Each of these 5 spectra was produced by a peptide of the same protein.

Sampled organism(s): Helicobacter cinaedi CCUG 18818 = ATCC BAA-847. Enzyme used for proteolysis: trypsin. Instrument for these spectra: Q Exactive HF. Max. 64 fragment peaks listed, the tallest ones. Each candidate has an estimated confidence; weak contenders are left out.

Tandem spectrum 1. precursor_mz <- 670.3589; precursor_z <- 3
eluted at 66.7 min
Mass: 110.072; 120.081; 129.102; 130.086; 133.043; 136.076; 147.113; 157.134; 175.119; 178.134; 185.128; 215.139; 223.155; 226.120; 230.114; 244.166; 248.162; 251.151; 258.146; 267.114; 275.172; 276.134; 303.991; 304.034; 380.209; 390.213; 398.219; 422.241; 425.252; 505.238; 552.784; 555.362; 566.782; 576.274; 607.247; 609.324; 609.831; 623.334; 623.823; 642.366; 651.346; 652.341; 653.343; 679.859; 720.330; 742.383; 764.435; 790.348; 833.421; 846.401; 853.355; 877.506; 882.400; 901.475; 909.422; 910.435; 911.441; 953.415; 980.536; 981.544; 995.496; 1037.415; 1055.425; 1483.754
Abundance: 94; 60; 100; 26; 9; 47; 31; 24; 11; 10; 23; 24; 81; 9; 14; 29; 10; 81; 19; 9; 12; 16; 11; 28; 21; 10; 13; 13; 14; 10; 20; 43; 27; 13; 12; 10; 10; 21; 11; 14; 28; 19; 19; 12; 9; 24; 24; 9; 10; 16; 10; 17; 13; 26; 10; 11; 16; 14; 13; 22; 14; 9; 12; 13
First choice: HLFKPENEHIITQFQK (near certain)
Peak assignments:
110.072,H immonium
120.081,F immonium
129.102,y1-H2O
130.086,y1-NH3
147.113,y1
215.139,int IT
223.155,a2
230.114,int TQ
251.151,b2
258.146,y2-NH3
275.172,y2
276.134,int QF
380.209,b3-H2O
398.219,b3
422.241,y3
505.238,int TQFQ
566.782,b9^2
607.247,int PENEH
651.346,y5
679.859,b11^2
720.330,int PENEHI
742.383,y12^2
764.435,y6
877.506,y7
995.496,b8
1483.754,y12

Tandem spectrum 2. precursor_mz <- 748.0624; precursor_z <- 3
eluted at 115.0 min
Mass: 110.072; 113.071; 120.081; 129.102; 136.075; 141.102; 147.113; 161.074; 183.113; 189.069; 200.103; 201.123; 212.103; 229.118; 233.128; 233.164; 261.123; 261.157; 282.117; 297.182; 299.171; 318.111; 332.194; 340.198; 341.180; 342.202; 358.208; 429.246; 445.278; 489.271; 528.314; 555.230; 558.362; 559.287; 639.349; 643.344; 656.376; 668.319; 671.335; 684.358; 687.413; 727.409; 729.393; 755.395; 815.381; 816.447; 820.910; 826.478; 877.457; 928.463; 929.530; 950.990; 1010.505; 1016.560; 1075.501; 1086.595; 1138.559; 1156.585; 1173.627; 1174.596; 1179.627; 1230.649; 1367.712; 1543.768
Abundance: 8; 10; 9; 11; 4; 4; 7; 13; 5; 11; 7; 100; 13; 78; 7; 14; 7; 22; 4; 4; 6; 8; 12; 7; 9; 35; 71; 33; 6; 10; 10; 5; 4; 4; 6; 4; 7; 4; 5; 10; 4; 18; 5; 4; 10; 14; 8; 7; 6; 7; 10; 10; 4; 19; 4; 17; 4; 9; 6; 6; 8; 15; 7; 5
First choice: DLLFIMAAHGSPYVAQVAPNK (near certain)
Peak assignments:
110.072,H immonium
120.081,F immonium
129.102,y1-H2O
136.075,Y immonium
147.113,y1
200.103,int AQ
201.123,a2
212.103,int PN
229.118,b2
233.128,int PY-CO
261.123,int PY
261.157,y2
282.117,int HGS
299.171,int VAQ
340.198,y3-H2O
341.180,y3-NH3
342.202,b3
358.208,y3
429.246,y4
489.271,b4
528.314,y5
559.287,int PYVAQ
639.349,y6-NH3
656.376,y6
684.358,y13^2
727.409,y7
755.395,y15^2
820.910,y16^2
826.478,y8
877.457,y17^2
950.990,y18^2
1086.595,y10
1156.585,b11
1173.627,y11
1230.649,y12
1367.712,y13
Probable co-eluting peptide: GMEYSIEELLGQK (2+, m/z 748.87): b2 189.069, b3 318.111, y3 332.194, y4 445.278, y5 558.362, y7 816.447, y8 929.530, y9 1016.560, y10 1179.627

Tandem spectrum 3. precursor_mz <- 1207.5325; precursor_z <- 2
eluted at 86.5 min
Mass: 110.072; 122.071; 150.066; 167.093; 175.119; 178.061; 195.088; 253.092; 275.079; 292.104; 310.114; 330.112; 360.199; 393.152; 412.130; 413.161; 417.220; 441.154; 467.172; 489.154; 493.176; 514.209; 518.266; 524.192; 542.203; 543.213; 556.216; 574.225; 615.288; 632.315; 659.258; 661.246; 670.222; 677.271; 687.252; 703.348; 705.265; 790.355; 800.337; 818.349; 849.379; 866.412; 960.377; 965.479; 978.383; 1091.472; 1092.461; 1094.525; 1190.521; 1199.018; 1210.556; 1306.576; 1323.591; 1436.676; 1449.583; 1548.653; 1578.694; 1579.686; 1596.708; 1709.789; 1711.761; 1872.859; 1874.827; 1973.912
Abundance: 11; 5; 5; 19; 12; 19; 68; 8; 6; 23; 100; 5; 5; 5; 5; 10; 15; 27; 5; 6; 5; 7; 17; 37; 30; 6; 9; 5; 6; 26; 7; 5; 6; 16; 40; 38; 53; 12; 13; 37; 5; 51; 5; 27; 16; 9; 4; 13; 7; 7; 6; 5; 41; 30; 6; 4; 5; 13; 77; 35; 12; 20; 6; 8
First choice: GHDMTYIC[Carbamidomethyl]LDNEVYANTGGQR (near certain)
Peak assignments:
110.072,H immonium
167.093,a2
175.119,y1
195.088,b2
253.092,int HD
292.104,b3-H2O
310.114,b3
360.199,y3
413.161,a4
417.220,y4
441.154,b4
514.209,a5
518.266,y5
524.192,b5-H2O
542.203,b5
615.288,y6-NH3
632.315,y6
677.271,a6
687.252,b6-H2O
703.348,y7
705.265,b6
790.355,a7
800.337,b7-H2O
818.349,b7
849.379,y8-NH3
866.412,y8
960.377,b8-H2O
965.479,y9
978.383,b8
1091.472,b9
1094.525,y10
1199.018,prec-NH3^2
1306.576,y12-NH3
1323.591,y12
1436.676,y13
1449.583,b12
1548.653,b13
1578.694,y14-H2O
1579.686,y14-NH3
1596.708,y14
1709.789,y15
1872.859,y16
1973.912,y17

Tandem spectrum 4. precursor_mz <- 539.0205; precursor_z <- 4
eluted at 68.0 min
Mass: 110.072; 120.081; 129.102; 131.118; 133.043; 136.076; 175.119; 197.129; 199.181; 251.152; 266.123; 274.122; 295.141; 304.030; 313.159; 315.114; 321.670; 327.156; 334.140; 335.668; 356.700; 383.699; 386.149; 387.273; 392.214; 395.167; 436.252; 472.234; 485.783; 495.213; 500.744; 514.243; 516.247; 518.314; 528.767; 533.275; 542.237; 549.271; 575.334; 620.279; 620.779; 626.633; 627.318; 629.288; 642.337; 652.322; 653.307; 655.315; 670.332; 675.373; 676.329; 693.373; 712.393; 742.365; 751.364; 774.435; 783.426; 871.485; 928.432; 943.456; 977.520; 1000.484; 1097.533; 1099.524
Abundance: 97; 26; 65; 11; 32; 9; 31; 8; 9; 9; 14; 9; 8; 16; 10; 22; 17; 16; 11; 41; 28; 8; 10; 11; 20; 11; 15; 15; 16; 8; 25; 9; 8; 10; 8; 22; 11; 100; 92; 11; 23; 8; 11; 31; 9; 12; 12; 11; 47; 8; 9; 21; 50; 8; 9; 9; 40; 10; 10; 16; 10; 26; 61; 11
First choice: KFEGAHLLC[Carbamidomethyl]PGC[Carbamidomethyl]AHGMIVR (near certain)
Peak assignments:
110.072,H immonium
120.081,F immonium
133.043,C(cam) immonium
175.119,y1
251.152,int HL
266.123,int GAH
274.122,int LC[Carbamidomethyl]
315.114,int C[Carbamidomethyl]PG
327.156,b6-NH3^2
334.140,int FEG
335.668,b6^2
356.700,y6^2
383.699,b7-NH3^2
386.149,int PGC[Carbamidomethyl]A
387.273,y3
392.214,b7^2
395.167,int EGAH
472.234,y8^2
500.744,y9^2
516.247,b5-NH3
518.314,y4
528.767,b9^2
533.275,b5
549.271,y10^2
575.334,y5
620.779,y11-NH3^2
626.633,y17^3
629.288,y11^2
642.337,a6
652.322,b6-H2O
653.307,b6-NH3
670.332,b6
712.393,y6
742.365,y13^2
783.426,b7
943.456,y8
1000.484,y9
1097.533,y10

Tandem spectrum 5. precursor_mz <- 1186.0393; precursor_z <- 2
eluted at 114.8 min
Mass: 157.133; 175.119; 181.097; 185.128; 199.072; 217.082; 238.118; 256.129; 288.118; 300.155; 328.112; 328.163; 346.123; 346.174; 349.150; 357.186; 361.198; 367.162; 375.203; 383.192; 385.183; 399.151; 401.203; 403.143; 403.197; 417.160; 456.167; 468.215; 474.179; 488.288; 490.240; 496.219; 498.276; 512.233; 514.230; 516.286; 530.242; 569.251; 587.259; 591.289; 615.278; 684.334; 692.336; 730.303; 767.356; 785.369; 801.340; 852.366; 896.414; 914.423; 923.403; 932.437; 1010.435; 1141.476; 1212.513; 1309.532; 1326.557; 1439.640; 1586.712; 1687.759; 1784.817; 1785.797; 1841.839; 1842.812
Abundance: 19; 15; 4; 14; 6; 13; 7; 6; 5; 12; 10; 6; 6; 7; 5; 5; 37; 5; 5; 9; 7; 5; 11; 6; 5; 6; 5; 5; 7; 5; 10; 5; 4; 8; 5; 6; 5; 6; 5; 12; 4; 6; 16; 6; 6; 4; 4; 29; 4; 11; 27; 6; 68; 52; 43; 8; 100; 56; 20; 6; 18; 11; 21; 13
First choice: AIDTEGPTFINAMSAC[Carbamidomethyl]TTEWR (near certain)
Peak assignments:
157.133,a2
175.119,y1
185.128,b2
199.072,int DT-H2O
217.082,int DT
238.118,int GPT-H2O
256.129,int GPT
288.118,int TEG
300.155,b3
328.112,int DTE-H2O
328.163,int PTF-H2O
346.123,int DTE
346.174,int PTF
361.198,y2
375.203,int FIN
383.192,b4-H2O
401.203,b4
403.143,int DTEG
403.197,int GPTF
490.240,y3
512.233,b5-H2O
530.242,b5
569.251,b6-H2O
591.289,y4
692.336,y5
767.356,b8-H2O
785.369,b8
852.366,y6
914.423,b9-H2O
923.403,y7
932.437,b9
1010.435,y8
1141.476,y9
1212.513,y10
1309.532,y11-NH3
1326.557,y11
1439.640,y12
1586.712,y13
1687.759,y14
1784.817,y15
1841.839,y16

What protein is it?
Pyruvate flavodoxin oxidoreductase subunit beta (porB, A0AAI8ML96).

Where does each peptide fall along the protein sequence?
KFEGAHLLCPGCAHGMIVR (17-35), GHDMTYICLDNEVYANTGGQR (129-149), DLLFIMAAHGSPYVAQVAPNK (177-197), AIDTEGPTFINAMSACTTEWR (208-228), HLFKPENEHIITQFQK (282-297).

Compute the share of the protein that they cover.
98 of 315 residues, which is 31%.